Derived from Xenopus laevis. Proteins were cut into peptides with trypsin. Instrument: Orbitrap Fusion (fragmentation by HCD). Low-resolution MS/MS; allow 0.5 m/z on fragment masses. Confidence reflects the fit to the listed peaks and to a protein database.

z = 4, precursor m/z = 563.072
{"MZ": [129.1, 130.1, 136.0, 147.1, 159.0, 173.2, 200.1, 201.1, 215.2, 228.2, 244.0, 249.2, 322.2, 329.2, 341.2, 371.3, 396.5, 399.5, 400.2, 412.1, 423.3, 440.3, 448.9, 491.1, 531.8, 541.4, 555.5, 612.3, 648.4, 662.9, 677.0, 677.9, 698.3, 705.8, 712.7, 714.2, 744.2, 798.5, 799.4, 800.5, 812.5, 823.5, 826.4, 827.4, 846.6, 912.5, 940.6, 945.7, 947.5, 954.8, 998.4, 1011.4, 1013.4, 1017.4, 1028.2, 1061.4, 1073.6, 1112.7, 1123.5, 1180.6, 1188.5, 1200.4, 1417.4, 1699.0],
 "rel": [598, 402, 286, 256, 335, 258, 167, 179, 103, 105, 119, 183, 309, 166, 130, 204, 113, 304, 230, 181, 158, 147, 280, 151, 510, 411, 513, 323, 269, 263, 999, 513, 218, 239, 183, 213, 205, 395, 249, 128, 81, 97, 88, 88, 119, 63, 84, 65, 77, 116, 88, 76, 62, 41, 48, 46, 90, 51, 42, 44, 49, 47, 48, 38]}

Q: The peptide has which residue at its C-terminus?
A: Lysine (K)

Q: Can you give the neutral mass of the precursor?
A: Using (m/z − 1.00728) × 4, the mass is 2248.259 Da.

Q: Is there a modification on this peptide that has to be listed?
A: No modification to report.

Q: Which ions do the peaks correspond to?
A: 147.1: y1 +K | 798.5: y8 | 399.5: b3 +REI | 200.1: b3++ | 448.9: b7++ | 555.5: b9++ +NV | 648.4: b10++ +W | 677.0: b11++ +G | 228.2: y2-H2O | 129.1: a1 or y1-H2O | 371.3: a3 or y7++ | 159.0: imm. W | 799.4: y8 isotope

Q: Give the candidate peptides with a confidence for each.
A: REIIRLDNVWGVGGGQRPVK
P(correct): 0.99
Not ruled out: none close

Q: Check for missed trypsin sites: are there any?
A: 2; cleavage was missed after R1 and R5.

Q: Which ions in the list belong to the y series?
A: y1 and y8.